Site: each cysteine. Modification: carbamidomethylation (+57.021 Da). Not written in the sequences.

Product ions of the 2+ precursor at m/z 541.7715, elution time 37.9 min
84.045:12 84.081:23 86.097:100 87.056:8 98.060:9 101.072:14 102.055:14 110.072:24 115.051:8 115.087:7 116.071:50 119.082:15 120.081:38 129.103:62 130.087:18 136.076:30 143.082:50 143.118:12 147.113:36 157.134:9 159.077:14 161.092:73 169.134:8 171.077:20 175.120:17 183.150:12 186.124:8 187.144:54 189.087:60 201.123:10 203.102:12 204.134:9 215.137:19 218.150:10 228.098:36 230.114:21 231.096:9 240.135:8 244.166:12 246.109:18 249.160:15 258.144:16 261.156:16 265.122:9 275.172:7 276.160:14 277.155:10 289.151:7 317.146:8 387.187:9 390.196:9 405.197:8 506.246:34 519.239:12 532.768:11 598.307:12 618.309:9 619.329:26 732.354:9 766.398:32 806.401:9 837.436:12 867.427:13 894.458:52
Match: STGAFLTEEK (0.99)
Mods: none | Chemical formula: C47H75N11O18 | Precursor mass error: -0.7 ppm | Intensity explained: 65% | Backbone bonds with an ion: 7 of 9 | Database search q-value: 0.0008 | From protein: Glyceraldehyde-3-phosphate dehydrogenase (GAP, D7FSU9) | Location: 139-148 | Neutral mass: 1081.528 Da | Cleavage: one end was not made by the enzyme
Matched peaks: 84.045: imm. E-18; 84.081: imm. K-17; 86.097: imm. L/I; 102.055: imm. E; 120.081: imm. F; 129.103: y1-18; 130.087: y1-17; 147.113: y1; 159.077: TG internal; 161.092: a2; 171.077: b2-18; 187.144: LT-28 internal; 189.087: b2; 203.102: TE-28 internal; 215.137: LT internal; 228.098: b3-18; 230.114: TGA internal; 231.096: TE internal; 246.109: b3; 258.144: y2-18; 289.151: a4; 317.146: b4; 387.187: y3-18; 405.197: y3; 506.246: y4; 532.768: precursor-18^2; 619.329: y5; 766.398: y6; 837.436: y7; 894.458: y8

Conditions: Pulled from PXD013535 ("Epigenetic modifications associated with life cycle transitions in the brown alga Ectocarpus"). Taxon: Ectocarpus siliculosus. Sample conditions: strain: Ec32; material: histones from isolated nuclei; extract: acid-extracted histones, SDS-PAGE gel band, protease digest. Peptides were generated by digestion with trypsin. Fragmentation by HCD; spectra measured on Q Exactive HF-X.